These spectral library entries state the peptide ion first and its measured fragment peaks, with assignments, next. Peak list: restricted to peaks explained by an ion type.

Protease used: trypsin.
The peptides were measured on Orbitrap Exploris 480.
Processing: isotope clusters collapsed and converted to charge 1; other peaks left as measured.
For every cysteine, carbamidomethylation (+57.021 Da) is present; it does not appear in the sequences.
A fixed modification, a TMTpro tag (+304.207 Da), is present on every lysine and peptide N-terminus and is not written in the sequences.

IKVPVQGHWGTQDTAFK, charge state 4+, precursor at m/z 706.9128
110.071   90 [imm. H]; 120.080   10 [imm. F]; 159.091   50 [imm. W]; 167.092   8 [int(GH-CO)]; 195.087   5 [int(GH)]; 305.214   19 [intact tag]; 345.156   5 [int(WGT)]; 390.304   9 [a1]; 418.297   18 [b1]; 451.319   68 [y1]
598.387   49 [y2]; 669.424   35 [y3]; 685.717   6 [b13^3+]; 770.470   42 [y4]; 850.600   43 [b2]; 885.498   18 [y5]; 949.666   98 [b3]; 1114.601   7 [y7]; 1145.787   43 [b5]; 1171.625   9 [y8]
1273.846   26 [b6]; 1330.868   100 [b7]; 1439.932   57 [a8]; 1467.925   24 [b8]; 1711.027   23 [b10]
Confidence: high, 99%

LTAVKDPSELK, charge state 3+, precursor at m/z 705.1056
305.213   17 [intact tag]; 390.302   8 [a1]; 418.297   21 [b1]; 451.318   21 [y1]; 519.343   11 [b2]; 564.402   14 [y2]; 590.381   14 [b3]; 689.449   17 [b4]; 693.444   8 [y3]; 712.932   6 [y7^2+]
718.439   3 [int(AVKD)]; 780.474   6 [y4]; 797.982   3 [y9^2+]; 848.502   8 [y10^2+]; 859.516   3 [y5-H2O]; 877.527   100 [y5]; 992.554   13 [y6]; 1121.749   10 [b5]; 1236.775   100 [b6]
Confidence: high, 99%

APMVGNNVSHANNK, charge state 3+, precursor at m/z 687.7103
110.071   87 [imm. H]; 197.103   7 [int(SH-CO)]; 209.103   10 [int(HA)]; 225.097   19 [int(SH)]; 229.100   7 [int(PM)]; 286.113   6 [int(GNN)]; 305.213   21 [intact tag]; 328.168   5 [int(PMV)]; 348.255   21 [a1]; 376.250   100 [b1]
385.182   7 [int(VGNN)]; 435.739   5 [y5-NH3^2+]; 451.318   25 [y1]; 565.361   25 [y2]; 576.347   6 [a3]; 604.343   67 [b3]; 613.274   4 [int(PMVGNN)]; 642.343   5 [y9-H2O^2+]; 656.341   4 [b10^2+]; 662.378   7 [y3-NH3]
675.417   7 [a4]; 679.403   57 [y3]; 679.858   5 [y10^2+]; 703.411   58 [b4]; 750.440   66 [y4]; 760.431   26 [b5]; 874.475   21 [b6]; 887.498   48 [y5]; 957.507   6 [y6-NH3]; 971.492   6 [b7-NH3]
974.530   49 [y6]; 988.517   78 [b7]; 1059.591   4 [a8]; 1087.585   15 [b8]; 1156.599   15 [b9-H2O]; 1174.616   24 [b9]; 1293.666   10 [b10-H2O]; 1382.711   6 [b11]; 1457.771   6 [y11]; 1496.757   5 [b12]
1668.839   8 [y13-NH3]; 1685.866   29 [y13]; 2061.107   41 [p]
Confidence: high, 99%

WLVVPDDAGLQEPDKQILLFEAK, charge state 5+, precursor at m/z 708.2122
120.080   31 [imm. F]; 197.127   4 [int(VP)]; 213.086   3 [int(PD)]; 227.174   5 [int(IL)]; 242.149   6 [int(LQ)]; 258.108   7 [int(QE)]; 261.159   4 [int(LF)]; 305.213   10 [intact tag]; 328.113   16 [int(PDD)]; 399.150   5 [int(PDDA)]
451.319   33 [y1]; 491.292   22 [b1]; 522.356   57 [y2]; 569.255   4 [int(PDDAGL)]; 604.377   68 [b2]; 633.386   9 [y8^2+]; 645.384   6 [int(PDK)]; 651.399   23 [y3]; 703.444   100 [b3]; 773.445   10 [int(PDKQ)]
798.468   30 [y4]; 802.512   42 [b4]; 911.551   12 [y5]; 999.615   4 [int(PDKQIL)]; 1024.632   8 [y6]
Confidence: high, 99%

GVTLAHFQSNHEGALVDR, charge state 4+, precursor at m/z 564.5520
110.071   100 [imm. H]; 112.086   2 [imm. R-NH3]; 120.080   7 [imm. F]; 158.092   2 [y1-NH3]; 175.118   21 [y1]; 181.108   2 [int(AH-CO)]; 209.103   5 [int(AH)]; 242.149   3 [int(GAL)]; 257.139   2 [int(HF-CO)]; 276.133   3 [int(FQ)]
285.134   5 [int(HF)]; 290.145   2 [y2]; 305.214   2 [intact tag]; 362.235   5 [b1]; 372.186   2 [y3-NH3]; 389.214   6 [y3]; 433.308   2 [a2]; 448.732   3 [y8^2+]; 461.303   14 [b2]; 502.297   6 [y4]
515.802   6 [b7^2+]; 544.340   7 [b3-H2O]; 561.622   2 [b13^3+]; 562.350   19 [b3]; 573.335   4 [y5]; 630.355   42 [y6]; 647.440   2 [a4]; 657.424   2 [b4-H2O]; 675.434   15 [b4]; 741.386   5 [y7-H2O]
746.470   28 [b5]; 759.397   24 [y7]; 883.529   16 [b6]; 896.456   3 [y8]; 1097.530   7 [y10]; 1158.657   13 [b8]; 1208.566   4 [y11-NH3]; 1225.587   3 [y11]; 1227.677   5 [b9-H2O]; 1245.687   4 [b9]
1341.716   8 [b10-H2O]; 1359.729   15 [b10]; 1372.655   11 [y12]; 1468.793   8 [a11]; 1496.789   4 [b11]; 1509.715   8 [y13]; 1580.746   4 [y14]
Confidence: high, 99%